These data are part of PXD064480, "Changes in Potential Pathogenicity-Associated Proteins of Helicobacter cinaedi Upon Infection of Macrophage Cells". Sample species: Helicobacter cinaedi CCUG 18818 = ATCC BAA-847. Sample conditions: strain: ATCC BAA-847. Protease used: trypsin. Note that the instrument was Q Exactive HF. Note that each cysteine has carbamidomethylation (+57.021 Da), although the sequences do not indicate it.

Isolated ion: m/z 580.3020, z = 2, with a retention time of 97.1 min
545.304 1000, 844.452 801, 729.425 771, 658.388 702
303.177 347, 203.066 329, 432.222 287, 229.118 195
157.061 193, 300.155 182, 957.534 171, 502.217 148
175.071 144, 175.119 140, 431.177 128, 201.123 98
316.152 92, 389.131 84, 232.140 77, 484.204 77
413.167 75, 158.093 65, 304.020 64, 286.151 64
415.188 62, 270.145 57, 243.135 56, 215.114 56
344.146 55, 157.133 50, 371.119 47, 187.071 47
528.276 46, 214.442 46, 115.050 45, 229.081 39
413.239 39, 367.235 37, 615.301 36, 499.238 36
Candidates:
- SDLDAILEAGR	99%
PTMs: none
Calculated monoisotopic mass: 1158.5881 Da
Backbone bonds with an ion: 9 of 10
Protein's organism: Helicobacter cinaedi
Marked peaks:
158.093: y1-17
175.071: a2
175.119: y1
187.071: internal-DA
201.123: internal-DL-28
203.066: b2
215.114: y2-17
229.118: internal-DL
232.140: y2
243.135: internal-LE
286.151: y3-17
300.155: internal-LDA
303.177: y3
316.152: b3
344.146: internal-DLD
413.167: b4-18
413.239: internal-LDAI
431.177: b4
432.222: y4
484.204: b5-18
502.217: b5
528.276: y5-17
545.304: y5
615.301: b6
658.388: y6
729.425: y7
844.452: y8
957.534: y9